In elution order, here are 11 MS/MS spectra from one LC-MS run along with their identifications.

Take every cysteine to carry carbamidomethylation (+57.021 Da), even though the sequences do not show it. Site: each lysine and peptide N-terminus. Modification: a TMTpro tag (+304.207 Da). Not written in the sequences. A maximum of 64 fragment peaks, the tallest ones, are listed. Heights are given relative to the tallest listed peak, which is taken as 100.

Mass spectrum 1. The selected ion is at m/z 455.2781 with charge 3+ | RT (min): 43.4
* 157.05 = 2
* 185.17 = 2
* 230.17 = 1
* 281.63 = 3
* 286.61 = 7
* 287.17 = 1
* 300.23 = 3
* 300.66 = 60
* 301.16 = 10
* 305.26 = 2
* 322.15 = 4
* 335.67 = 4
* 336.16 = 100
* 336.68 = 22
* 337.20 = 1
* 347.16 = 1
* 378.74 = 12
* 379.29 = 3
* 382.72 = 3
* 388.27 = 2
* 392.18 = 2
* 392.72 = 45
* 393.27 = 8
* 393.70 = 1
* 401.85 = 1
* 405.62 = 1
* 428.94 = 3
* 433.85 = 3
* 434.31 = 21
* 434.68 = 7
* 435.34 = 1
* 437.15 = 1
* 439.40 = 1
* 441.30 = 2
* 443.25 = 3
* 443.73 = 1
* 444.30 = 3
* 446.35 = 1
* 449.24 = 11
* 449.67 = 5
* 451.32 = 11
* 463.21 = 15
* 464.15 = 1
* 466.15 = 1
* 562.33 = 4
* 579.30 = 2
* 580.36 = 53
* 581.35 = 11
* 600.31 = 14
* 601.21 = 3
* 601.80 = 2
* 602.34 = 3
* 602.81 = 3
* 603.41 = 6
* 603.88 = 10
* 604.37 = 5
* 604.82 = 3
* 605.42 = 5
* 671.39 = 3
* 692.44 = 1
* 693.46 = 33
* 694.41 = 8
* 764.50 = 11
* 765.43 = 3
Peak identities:
451.32,y1
580.36,y2
693.46,y3
764.50,y4
382.72,y4 2+
463.21,b2
600.31,b3
300.66,b3 2+
671.39,b4
336.16,b4 2+
392.72,b5 2+
434.31,y1-NH3
562.33,y2-H2O
449.24,parent-H2O 3+
464.15,b2 M+1
581.35,y2 M+1
601.21,b3 M+1
694.41,y3 M+1
765.43,y4 M+1
Hits: {"SAHALEK": 0.99}
Backbone bonds with an ion: 5 of 6
Order not fixed by the main ion series: S1-A2

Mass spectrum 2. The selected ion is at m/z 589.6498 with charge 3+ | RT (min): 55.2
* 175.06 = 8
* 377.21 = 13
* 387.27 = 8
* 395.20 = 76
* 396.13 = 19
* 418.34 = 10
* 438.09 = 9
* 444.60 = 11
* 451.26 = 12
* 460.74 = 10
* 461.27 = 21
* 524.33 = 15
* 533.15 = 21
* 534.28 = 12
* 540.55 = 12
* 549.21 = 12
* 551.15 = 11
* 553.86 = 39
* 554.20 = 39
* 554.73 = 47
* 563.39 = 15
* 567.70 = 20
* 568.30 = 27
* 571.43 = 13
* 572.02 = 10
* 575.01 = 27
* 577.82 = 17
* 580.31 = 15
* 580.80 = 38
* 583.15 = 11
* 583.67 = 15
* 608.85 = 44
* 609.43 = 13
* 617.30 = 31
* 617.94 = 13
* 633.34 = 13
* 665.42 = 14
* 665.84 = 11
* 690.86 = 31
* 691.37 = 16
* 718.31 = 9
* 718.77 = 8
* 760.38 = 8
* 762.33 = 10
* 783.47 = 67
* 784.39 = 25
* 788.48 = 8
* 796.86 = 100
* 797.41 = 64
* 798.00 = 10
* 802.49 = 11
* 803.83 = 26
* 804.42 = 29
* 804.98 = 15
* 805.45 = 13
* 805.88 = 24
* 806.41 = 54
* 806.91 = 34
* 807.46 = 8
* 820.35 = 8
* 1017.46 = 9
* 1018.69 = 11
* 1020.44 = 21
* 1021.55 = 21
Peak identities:
175.06,y1
387.27,y3
633.34,y5
762.33,y6
461.27,b1
568.30,b7 2+
617.30,b8 2+
690.86,b9 2+
796.86,b11 2+
760.38,b4-NH3
583.67,parent-H2O 3+
Hits: {"RTTNVEEVFPDR": 0.99}
Backbone bonds with an ion: 6 of 11
Order not fixed by the main ion series: T2-E6, P10-D11

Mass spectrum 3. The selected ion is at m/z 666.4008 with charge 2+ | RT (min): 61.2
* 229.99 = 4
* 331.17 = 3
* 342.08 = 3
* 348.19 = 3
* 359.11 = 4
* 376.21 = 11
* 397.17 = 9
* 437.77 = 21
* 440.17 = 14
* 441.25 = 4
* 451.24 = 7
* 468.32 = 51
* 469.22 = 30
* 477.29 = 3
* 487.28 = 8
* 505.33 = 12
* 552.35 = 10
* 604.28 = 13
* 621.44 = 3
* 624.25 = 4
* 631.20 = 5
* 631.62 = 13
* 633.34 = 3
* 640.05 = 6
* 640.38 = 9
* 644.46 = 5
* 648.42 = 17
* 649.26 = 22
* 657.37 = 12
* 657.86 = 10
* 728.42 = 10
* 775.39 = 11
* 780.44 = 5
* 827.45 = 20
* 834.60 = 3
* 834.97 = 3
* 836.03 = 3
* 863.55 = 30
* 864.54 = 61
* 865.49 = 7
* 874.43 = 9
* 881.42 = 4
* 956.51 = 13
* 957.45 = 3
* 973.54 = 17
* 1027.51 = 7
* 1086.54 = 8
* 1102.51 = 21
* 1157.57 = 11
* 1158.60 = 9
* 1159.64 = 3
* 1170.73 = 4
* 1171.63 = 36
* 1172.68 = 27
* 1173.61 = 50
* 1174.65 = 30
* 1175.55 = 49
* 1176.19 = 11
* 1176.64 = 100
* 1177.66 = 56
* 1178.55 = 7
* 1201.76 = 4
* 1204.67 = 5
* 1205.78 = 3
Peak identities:
359.11,y3
728.42,y7
827.45,y8
956.51,y9
376.21,b1
505.33,b2
604.28,b3
775.39,b5
874.43,b6
973.54,b7
1086.54,b8
1157.57,b9
342.08,y3-NH3
440.17,y4-H2O
487.28,b2-H2O
348.19,a1
477.29,a2
633.34,a4
657.37,parent-H2O 2+
957.45,y9 M+1
1158.60,b9 M+1
Hits: {"AEVGNVVLAR": 0.90}
Backbone bonds with an ion: 8 of 9
Order not fixed by the main ion series: G4-N5

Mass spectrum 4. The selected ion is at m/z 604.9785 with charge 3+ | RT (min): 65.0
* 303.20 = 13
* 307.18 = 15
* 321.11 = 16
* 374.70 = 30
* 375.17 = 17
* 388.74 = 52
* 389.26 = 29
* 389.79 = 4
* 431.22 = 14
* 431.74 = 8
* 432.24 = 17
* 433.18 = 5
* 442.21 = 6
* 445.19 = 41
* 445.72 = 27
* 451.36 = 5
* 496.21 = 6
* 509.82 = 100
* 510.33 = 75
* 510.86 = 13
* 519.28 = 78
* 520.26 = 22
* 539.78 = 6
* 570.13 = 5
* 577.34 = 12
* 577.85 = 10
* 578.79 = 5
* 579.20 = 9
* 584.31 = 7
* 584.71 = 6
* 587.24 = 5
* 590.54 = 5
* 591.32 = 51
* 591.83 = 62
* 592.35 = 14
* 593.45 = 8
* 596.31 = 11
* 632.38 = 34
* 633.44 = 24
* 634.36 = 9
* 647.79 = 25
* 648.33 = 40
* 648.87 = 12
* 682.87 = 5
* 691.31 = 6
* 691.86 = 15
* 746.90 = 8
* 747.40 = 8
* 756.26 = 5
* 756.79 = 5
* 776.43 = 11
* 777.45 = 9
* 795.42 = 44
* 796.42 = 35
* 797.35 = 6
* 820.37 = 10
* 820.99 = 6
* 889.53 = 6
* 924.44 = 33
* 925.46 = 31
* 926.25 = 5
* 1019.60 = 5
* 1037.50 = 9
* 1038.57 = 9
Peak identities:
303.20,y2
432.24,y3
519.28,y4
632.38,y5
795.42,y6
924.44,y7
1037.50,y8
442.21,b1
307.18,b4 2+
776.43,b5
388.74,b5 2+
889.53,b6
445.19,b6 2+
509.82,b7 2+
591.32,b8 2+
648.33,b9 2+
691.86,b10 2+
820.37,b12 2+
1019.60,y8-H2O
746.90,b11-H2O 2+
433.18,y3 M+1
520.26,y4 M+1
Hits: {"HGGGYLEYLSEQR": 0.99}
Backbone bonds with an ion: 10 of 12
Order not fixed by the main ion series: none

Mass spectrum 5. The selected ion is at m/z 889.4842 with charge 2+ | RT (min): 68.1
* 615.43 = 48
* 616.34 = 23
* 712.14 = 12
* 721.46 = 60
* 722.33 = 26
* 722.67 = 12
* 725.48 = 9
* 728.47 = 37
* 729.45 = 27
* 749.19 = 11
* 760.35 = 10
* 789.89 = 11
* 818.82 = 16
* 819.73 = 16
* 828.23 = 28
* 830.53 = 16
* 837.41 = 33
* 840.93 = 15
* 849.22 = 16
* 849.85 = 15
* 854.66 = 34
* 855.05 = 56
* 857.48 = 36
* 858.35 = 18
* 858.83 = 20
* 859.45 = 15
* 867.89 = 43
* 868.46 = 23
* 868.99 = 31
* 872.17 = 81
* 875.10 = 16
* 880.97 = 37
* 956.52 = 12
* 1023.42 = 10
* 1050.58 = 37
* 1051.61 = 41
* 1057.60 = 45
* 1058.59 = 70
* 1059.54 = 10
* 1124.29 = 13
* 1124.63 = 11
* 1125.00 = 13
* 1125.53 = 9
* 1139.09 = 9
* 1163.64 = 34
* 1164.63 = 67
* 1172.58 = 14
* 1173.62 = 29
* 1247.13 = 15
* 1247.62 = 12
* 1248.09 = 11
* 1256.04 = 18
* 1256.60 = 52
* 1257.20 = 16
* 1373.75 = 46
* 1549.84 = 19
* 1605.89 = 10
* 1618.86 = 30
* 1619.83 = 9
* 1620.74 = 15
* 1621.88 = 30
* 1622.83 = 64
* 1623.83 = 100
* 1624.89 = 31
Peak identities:
615.43,y7
728.47,y8
857.48,y9
956.52,y10
1057.60,y11
1172.58,y12
721.46,b4
1050.58,b7
1163.64,b8
880.97,parent-H2O 2+
616.34,y7 M+1
722.33,b4 M+1
858.35,y9 M+1
Hits: {"TSLDTVELPGASGAR": 0.90}
Backbone bonds with an ion: 6 of 14
Order not fixed by the main ion series: T1-L3, P9-R15

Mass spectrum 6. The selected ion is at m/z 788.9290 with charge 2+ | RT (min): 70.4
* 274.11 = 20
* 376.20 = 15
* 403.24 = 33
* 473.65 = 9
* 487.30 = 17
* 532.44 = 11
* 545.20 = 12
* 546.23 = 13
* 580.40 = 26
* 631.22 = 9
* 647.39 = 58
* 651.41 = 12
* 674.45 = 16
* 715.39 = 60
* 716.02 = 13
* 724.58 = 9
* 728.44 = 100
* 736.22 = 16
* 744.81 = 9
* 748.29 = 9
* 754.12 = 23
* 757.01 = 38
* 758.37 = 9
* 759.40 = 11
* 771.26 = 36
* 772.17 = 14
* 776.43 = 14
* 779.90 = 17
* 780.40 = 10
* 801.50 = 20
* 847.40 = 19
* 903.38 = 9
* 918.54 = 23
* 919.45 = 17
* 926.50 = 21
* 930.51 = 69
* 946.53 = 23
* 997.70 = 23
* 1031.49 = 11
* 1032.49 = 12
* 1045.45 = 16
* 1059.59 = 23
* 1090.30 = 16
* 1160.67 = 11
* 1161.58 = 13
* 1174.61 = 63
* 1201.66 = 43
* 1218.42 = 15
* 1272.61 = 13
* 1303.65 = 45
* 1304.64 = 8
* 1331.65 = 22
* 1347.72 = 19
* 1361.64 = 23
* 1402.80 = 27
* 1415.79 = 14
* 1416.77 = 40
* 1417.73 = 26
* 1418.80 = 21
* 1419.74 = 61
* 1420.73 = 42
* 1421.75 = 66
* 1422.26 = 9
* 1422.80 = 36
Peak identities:
274.11,y2
403.24,y3
631.22,y5
801.50,y7
930.51,y8
1045.45,y9
1201.66,y11
376.20,b1
532.44,b3
647.39,b4
776.43,b5
847.40,b6
946.53,b7
1059.59,b8
1174.61,b9
1303.65,b10
1402.80,b11
758.37,b5-H2O
918.54,a7
779.90,parent-H2O 2+
1304.64,b10 M+1
Hits: {"AGVDEAVLDEVR": 0.99}
Backbone bonds with an ion: 10 of 11
Order not fixed by the main ion series: G2-V3

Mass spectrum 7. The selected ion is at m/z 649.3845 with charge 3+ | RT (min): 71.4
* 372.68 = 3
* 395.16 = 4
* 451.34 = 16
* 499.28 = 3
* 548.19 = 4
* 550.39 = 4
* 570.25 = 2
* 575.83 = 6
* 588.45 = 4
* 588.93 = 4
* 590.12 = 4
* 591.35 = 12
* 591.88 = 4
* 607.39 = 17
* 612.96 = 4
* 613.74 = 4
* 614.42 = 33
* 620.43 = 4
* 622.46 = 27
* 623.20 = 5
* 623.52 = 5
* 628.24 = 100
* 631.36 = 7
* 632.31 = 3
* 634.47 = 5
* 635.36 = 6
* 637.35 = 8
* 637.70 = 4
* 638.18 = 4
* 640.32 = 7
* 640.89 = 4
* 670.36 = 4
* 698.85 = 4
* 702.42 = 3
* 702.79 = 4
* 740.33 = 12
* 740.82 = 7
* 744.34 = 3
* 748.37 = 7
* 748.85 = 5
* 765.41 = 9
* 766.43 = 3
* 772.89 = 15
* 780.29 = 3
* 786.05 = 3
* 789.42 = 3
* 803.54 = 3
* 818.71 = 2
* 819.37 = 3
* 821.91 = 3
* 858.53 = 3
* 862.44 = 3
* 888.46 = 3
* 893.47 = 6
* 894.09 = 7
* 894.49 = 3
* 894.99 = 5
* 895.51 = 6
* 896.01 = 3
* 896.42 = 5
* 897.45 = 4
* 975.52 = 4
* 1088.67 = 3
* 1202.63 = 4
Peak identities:
451.34,y1
550.39,y2
607.39,y3
744.34,y4
858.53,y5
591.35,y8 2+
765.41,b4
862.44,b5
975.52,b6
1088.67,b7
1202.63,b8
740.33,b11-NH3 2+
766.43,b4 M+1
Hits: {"M[+15.9949]ALEPLLNHGVK": 0.99}
Backbone bonds with an ion: 8 of 11
Order not fixed by the main ion series: M1-E4

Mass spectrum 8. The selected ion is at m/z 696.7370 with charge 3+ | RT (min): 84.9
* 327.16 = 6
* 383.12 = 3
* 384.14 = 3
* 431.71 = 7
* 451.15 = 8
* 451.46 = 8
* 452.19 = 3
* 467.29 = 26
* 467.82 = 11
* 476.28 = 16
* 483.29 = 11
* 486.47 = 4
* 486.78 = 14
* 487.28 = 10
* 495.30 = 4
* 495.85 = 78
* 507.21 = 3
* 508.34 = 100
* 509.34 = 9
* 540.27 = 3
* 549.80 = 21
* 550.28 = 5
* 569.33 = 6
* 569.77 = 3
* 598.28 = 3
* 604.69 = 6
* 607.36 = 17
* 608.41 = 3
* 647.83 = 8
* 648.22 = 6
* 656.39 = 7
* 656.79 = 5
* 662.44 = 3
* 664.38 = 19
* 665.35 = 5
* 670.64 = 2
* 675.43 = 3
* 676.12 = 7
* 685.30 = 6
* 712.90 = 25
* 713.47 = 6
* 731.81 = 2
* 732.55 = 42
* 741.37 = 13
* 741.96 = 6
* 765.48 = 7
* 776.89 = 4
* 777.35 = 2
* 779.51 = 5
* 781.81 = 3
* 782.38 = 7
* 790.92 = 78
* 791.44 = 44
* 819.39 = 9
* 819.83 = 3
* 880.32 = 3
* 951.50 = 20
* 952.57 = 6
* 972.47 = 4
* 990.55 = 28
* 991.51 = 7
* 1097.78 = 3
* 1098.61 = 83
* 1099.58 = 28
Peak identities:
451.46,y1
508.34,y2
607.36,y3
664.38,y4
765.48,y5
990.55,y7
495.85,y7 2+
569.33,y8 2+
779.51,b4
951.50,b6
476.28,b6 2+
1098.61,b7
549.80,b7 2+
598.28,b8 2+
712.90,b10 2+
741.37,b11 2+
790.92,b12 2+
819.39,b13 2+
486.78,y7-H2O 2+
732.55,b11-H2O 2+
509.34,y2 M+1
608.41,y3 M+1
665.35,y4 M+1
952.57,b6 M+1
991.51,y7 M+1
1099.58,b7 M+1
Hits: {"VEFVTAFPQTGVGK": 0.99}
Backbone bonds with an ion: 9 of 13
Order not fixed by the main ion series: V1-V4, T5-A6

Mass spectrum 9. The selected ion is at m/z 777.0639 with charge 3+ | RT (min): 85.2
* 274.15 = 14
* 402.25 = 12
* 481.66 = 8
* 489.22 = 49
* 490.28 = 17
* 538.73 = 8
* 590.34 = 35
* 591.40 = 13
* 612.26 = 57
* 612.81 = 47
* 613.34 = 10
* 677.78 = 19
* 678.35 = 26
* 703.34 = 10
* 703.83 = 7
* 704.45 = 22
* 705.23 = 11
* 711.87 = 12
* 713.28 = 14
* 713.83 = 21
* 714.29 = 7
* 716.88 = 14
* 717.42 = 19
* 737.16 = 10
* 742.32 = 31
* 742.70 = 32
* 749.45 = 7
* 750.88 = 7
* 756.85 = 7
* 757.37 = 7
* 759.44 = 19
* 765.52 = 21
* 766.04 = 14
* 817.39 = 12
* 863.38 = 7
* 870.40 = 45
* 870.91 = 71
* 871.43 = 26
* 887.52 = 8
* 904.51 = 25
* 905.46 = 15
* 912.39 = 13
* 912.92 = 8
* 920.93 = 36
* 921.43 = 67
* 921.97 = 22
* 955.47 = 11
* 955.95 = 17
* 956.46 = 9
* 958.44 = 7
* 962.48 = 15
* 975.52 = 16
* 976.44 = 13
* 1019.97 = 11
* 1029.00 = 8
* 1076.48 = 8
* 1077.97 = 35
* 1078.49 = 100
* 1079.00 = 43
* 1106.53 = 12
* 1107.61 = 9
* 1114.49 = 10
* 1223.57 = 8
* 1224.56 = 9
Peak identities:
274.15,y2
402.25,y3
489.22,y4
590.34,y5
703.34,y6
817.39,y7
904.51,y8
975.52,y9
1106.53,y10
749.45,b4
863.38,b5
962.48,b6
1076.48,b7
538.73,b7 2+
1223.57,b8
677.78,b9 2+
713.83,b10 2+
757.37,b11 2+
870.91,b13 2+
921.43,b14 2+
1029.00,b16 2+
1078.49,b17 2+
887.52,y8-NH3
958.44,y9-NH3
704.45,b10-H2O 2+
955.47,y17 2+ or b15-H2O 2+
490.28,y4 M+1
591.40,y5 M+1
905.46,y8 M+1
976.44,y9 M+1
1107.61,y10 M+1
Hits: {"DLTDNVNFMASNLTSQVR": 0.90}
Backbone bonds with an ion: 14 of 17
Order not fixed by the main ion series: D1-D4

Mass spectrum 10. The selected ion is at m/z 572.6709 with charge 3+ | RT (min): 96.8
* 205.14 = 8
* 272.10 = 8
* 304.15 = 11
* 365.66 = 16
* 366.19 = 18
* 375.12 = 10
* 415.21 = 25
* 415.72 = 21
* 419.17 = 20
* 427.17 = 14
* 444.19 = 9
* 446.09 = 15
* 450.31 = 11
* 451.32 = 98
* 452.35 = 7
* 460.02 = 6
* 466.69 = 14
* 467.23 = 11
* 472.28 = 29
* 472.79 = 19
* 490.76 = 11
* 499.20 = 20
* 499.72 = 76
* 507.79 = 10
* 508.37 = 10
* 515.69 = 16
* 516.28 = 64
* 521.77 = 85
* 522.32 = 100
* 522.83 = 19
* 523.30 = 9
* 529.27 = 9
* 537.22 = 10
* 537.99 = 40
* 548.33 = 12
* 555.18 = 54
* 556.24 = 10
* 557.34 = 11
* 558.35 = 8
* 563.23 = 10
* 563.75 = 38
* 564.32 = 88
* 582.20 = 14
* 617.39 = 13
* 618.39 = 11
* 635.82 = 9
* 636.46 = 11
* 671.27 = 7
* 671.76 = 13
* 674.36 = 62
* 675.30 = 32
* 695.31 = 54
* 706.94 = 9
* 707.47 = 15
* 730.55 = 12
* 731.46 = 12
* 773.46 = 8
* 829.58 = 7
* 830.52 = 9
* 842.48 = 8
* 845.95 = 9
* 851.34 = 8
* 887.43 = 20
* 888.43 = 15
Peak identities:
304.15,y2
375.12,y3
446.09,y4
674.36,y6
773.46,y7
887.43,y8
444.19,y8 2+
617.39,b3
730.55,b4
829.58,b5
472.28,b6 2+
522.32,b7 2+
635.82,b9 2+
706.94,b11 2+
675.30,y6 M+1
Hits: {"AQLLVNVVEAAER": 0.90}
Backbone bonds with an ion: 8 of 12
Order not fixed by the main ion series: A1-L3, V8-E9, E12-R13

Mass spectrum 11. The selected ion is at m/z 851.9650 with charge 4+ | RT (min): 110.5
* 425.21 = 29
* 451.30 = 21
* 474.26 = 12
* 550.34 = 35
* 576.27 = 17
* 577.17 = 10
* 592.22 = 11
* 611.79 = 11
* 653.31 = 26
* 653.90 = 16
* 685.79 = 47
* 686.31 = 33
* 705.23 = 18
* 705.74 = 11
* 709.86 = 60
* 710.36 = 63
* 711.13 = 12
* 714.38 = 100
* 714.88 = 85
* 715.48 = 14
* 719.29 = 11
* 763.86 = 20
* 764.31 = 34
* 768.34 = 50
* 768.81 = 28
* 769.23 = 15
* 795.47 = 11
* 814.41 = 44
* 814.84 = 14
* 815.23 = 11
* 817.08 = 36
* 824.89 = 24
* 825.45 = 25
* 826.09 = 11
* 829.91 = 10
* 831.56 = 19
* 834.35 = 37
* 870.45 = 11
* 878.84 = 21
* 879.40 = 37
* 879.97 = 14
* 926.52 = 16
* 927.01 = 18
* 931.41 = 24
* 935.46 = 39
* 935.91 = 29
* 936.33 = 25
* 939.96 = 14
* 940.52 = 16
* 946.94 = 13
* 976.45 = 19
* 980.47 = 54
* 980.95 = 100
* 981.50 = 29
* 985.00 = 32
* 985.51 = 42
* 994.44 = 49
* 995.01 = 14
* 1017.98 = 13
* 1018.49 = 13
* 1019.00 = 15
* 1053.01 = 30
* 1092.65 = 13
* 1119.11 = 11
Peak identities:
814.41,y11 2+
879.40,y12 2+
935.46,y13 2+
985.51,y14 2+
768.34,b12 2+
824.89,b13 2+
939.96,b15 2+
1017.98,b17 2+
831.56,y4-H2O
714.38,y9 2+ or b5-NH3
Hits: {"AAQVGCM[+15.9949]LATLVIETVGTQEYELKR": 0.90}
Backbone bonds with an ion: 6 of 24
Order not fixed by the main ion series: A1-L11, V16-G17, T18-R25

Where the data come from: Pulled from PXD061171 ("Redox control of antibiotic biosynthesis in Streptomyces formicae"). The sample originates from Streptomyces formicae. enzyme=trypsin. Spectra were acquired by CID fragmentation; the instrument was Orbitrap Eclipse. Fragment masses are of low resolution, good to about 0.5 m/z.